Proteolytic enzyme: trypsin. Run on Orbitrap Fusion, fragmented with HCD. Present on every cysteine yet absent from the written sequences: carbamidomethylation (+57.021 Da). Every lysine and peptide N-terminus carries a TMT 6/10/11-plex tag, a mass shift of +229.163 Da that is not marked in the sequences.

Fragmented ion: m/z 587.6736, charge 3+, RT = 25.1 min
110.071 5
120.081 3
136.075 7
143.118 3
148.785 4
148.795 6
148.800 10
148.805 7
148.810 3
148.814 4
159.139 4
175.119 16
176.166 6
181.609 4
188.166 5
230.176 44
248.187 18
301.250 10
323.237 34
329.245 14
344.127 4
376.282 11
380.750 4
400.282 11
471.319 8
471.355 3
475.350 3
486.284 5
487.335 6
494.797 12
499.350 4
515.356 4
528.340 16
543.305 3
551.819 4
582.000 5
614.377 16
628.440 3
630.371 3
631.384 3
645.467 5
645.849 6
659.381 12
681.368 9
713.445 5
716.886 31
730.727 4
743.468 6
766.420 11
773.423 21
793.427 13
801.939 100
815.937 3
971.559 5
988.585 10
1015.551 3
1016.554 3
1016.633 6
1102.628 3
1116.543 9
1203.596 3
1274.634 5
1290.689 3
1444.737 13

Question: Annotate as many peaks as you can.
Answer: y1 +R at 175.119, y3 +LK at 645.467, y3 2+ at 323.237, y4 2+ +D at 380.750, y6 +PM at 988.585, y6 2+ at 494.797, y7 +N at 1102.628, y7 2+ at 551.819, y9 +GM at 1290.689, y9 2+ at 645.849, y10 2+ +A at 681.368, y11 2+ +A at 716.886, b1 +V at 329.245, b2 +A at 400.282, b3 +A at 471.319, b4 +G at 528.340, b5 +M at 659.381, b6 +N at 773.423, b9 +PMD at 1116.543, y2-NH3 at 515.356, y3-NH3 at 628.440, y4-NH3 at 743.468, y6-NH3 at 971.559, y6-NH3 2+ at 486.284, y7-NH3 2+ at 543.305, a1 at 301.250, a5 at 631.384, p-NH3 3+ at 582.000, PMD internal at 344.127, LK internal at 471.355

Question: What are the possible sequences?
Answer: VAAGMNPMDLKR (prob. 99%)

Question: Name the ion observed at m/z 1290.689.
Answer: m/z 1290.689, ion y9, the last 9 residues (GMNPMDLKR), charge 1+.

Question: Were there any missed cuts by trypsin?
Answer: Count: 1. Location: after K11.

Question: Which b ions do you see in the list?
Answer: b1, b2, b3, b4, b5, b6 and b9.